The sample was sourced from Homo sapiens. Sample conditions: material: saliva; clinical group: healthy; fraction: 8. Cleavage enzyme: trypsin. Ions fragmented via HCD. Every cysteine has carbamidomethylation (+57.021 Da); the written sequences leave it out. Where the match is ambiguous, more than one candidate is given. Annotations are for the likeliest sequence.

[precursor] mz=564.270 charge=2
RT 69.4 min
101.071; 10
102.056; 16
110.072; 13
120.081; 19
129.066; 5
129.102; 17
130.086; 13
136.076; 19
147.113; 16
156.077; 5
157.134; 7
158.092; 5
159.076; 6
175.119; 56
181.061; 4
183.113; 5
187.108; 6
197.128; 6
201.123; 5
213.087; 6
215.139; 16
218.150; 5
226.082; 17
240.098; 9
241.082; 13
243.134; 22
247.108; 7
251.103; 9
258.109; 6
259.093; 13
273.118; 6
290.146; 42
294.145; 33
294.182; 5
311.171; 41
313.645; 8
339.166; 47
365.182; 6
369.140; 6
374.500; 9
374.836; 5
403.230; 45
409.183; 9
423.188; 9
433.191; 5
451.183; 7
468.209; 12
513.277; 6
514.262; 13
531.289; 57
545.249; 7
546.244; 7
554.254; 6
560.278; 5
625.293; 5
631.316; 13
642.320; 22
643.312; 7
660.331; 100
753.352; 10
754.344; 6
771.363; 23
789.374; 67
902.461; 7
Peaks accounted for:
m/z 175.12: y1
m/z 290.15: y2
m/z 403.23: y3
m/z 531.29: y4
m/z 660.33: y5
m/z 789.37: y6
m/z 902.46: y7
m/z 226.08: b2
m/z 339.17: b3
m/z 468.21: b4
m/z 158.09: y1-NH3
m/z 273.12: y2-NH3
m/z 513.28: y4-H2O
m/z 514.26: y4-NH3
m/z 642.32: y5-H2O
m/z 771.36: y6-H2O
m/z 451.18: b4-NH3
m/z 311.17: a3
m/z 215.14: int. LE-CO
m/z 240.10: int. EQ-H2O
m/z 241.08: int. EE-H2O
m/z 243.13: int. LE
m/z 258.11: int. EQ
m/z 259.09: int. EE
m/z 101.07: imm(Q)
m/z 102.06: imm(E)
Plausible peptides:
1) (-17.03)-QNLEEQLDR 99%
Modified residues: cyclisation to pyroglutamate on the N-terminus | Formula: C46H74N14O19 | Calculated mass: 1126.5255 Da | Intensity explained: 67% | Cleavages seen: 7 of 8 | Protein: Protein LZIC (LZIC, Q8WZA0) | Residues: 14-22 | Protein's organism: Homo sapiens | Neutral mass: 1126.525 Da